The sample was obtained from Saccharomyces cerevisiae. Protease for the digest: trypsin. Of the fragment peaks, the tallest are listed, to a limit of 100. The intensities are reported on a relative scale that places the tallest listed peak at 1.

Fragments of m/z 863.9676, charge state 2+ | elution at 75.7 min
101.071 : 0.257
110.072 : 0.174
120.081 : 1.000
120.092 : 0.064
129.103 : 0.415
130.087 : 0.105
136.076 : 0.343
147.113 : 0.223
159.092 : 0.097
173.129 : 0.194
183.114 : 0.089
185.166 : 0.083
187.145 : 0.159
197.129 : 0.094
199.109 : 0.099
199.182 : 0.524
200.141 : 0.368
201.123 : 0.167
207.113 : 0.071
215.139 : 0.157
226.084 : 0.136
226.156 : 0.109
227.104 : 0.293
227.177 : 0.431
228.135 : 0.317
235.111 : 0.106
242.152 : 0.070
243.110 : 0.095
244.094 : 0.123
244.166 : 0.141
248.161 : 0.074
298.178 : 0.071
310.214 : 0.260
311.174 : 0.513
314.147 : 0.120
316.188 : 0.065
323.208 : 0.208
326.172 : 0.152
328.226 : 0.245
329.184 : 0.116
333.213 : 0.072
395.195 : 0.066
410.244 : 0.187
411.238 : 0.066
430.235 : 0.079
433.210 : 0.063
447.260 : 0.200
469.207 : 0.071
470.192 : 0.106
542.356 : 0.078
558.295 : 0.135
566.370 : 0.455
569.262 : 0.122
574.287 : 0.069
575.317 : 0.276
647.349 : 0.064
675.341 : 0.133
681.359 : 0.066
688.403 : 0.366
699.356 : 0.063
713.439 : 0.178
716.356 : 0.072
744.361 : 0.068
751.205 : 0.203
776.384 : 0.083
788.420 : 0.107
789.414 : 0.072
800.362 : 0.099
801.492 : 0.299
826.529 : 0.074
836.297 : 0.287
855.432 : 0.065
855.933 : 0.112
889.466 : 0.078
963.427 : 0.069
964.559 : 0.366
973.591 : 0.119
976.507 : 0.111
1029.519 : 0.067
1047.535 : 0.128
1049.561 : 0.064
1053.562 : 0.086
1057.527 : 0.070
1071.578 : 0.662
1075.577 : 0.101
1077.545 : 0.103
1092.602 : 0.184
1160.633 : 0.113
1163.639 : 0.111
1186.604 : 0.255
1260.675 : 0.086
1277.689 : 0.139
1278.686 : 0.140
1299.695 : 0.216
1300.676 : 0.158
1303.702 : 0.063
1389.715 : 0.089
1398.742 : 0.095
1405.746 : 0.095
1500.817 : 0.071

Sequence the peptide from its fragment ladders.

Precursor m/z 863.9676 at 2+ works out to 1725.921 Da neutral mass.

y-ion ladder, read starting at the C-terminus, from H2O plus a proton (19.018):
y1 147.113: +128.095 = K
y2 248.161: +101.048 = T
y4 574.287: +326.126 = a gap consistent with Y + Y
y5 675.341: +101.054 = T
y6 788.420: +113.079 = L/I
y(n) 1071.578: +283.158 = unidentified residues
y(n) 1186.604: +115.026 = D
y(n) 1299.695: +113.091 = L/I
Between the last y ion and the whole peptide (MH+): 427.23 = unidentified residues

b ladder (N-terminus first), start = proton (1.007):
b2 228.135: +227.128 = a gap (could be A + R, or L/I + N, or Q + V, in either order)
b3 329.184: +101.049 = T

b 329.184 plus y 1299.695 differs from the neutral mass plus two protons by 99.06 = V

From these steps alone: <gap 227.128>TVLD<gap 283.158>LT<gap 326.126>TK. Each L may be isoleucine.

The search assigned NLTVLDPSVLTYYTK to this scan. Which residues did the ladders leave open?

NL accounts for the 227.128 gap (calc. 227.127).
PSV accounts for the 283.158 gap (calc. 283.153).
YY accounts for the 326.126 gap (calc. 326.127).
The whole peptide comes to 1725.919 Da, against 1725.921 measured.

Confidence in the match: 0.99
Ion assignments: 129.103: y1-H2O | 130.087: y1-NH3 | 136.076: imm. Y | 147.113: y1 | 200.141: a2 | 228.135: b2 | 248.161: y2 | 311.174: b3-H2O | 326.172: int(LDP) | 329.184: b3 | 410.244: b4-H2O | 574.287: y4 | 675.341: y5 | 788.420: y6 | 1053.562: y9-H2O | 1071.578: y9 | 1186.604: y10 | 1299.695: y11 | 1398.742: y12